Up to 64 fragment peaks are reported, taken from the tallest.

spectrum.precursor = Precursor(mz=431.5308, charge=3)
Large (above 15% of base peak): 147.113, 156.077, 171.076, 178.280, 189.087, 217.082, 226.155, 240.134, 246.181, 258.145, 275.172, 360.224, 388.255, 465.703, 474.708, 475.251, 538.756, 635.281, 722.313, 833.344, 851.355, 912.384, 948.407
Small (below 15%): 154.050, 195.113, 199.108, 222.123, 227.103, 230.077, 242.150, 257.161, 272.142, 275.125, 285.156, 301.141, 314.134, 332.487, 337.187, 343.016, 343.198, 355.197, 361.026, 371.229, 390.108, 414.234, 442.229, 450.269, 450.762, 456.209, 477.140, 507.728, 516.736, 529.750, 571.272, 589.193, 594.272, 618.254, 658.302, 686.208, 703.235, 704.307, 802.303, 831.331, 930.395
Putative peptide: SEKPESC[Carbamidomethyl]DNVK
Reliability: 0.99
Runners-up: n/a
Mods: carbamidomethylation on C7; Calculated mass: 1291.5714 Da; Precursor error: -0.7 ppm; Matched intensity: 70%
Peak labels: 147.11 (y1), 189.09 (a2), 199.11 (internal-PE-CO), 217.08 (b2), 226.16 (internal-KP), 227.10 (internal-PE), 230.08 (internal-DN), 240.13 (internal-EK-H2O), 246.18 (y2), 258.15 (internal-EK), 314.13 (internal-PES), 337.19 (internal-EKP-H2O), 343.20 (y3-NH3), 355.20 (internal-EKP), 360.22 (y3), 390.11 (internal-C[Carbamidomethyl]DN), 414.23 (a4), 442.23 (b4), 465.70 (y8-H2O++), 474.71 (y8++), 475.25 (y4), 477.14 (internal-SC[Carbamidomethyl]DN), 529.75 (y9-H2O++), 538.76 (y9++), 571.27 (b5), 589.19 (internal-PESC[Carbamidomethyl]D), 594.27 (y10-H2O++), 618.25 (y5-NH3), 635.28 (y5), 658.30 (b6), 703.24 (internal-PESC[Carbamidomethyl]DN), 704.31 (y6-H2O), 722.31 (y6), 833.34 (y7-H2O), 851.36 (y7), 930.40 (y8-H2O), 948.41 (y8)

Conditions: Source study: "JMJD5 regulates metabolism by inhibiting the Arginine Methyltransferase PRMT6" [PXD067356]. Species listed for the study: Homo sapiens and Mus musculus. Conditions of this sample: genotype: JMJD5 catalytically dead mutant. The protease used was trypsin. Instrument and fragmentation method: Orbitrap Fusion Lumos, HCD.